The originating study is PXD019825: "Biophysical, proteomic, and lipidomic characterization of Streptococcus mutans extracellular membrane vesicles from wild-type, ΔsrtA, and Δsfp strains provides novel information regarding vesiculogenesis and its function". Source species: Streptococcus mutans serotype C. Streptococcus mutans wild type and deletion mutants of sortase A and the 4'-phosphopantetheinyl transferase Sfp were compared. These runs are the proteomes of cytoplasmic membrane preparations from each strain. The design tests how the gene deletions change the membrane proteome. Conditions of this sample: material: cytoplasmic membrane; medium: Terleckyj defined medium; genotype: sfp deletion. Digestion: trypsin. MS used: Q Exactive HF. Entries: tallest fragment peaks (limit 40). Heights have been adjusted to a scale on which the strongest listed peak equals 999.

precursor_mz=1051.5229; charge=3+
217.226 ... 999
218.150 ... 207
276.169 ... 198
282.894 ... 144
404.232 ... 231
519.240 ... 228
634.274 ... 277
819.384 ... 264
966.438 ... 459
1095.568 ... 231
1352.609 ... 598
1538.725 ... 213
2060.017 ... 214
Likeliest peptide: FKQVNAYATAPLFYSVGDTLFGKN[+0.9840]GEDAK, probability 90%
PTMs: deamidation on N24
Molecular formula: C145H214N34O45
Mass error: -1.1 ppm
Bond coverage: 9 of 28
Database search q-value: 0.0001
Precursor neutral mass: 3151.547 Da
What each peak is:
y2: 218.150
y5: 519.240
y6: 634.274
y8: 819.384
y9: 966.438
y13: 1352.609
y15: 1538.725
b2: 276.169
b3: 404.232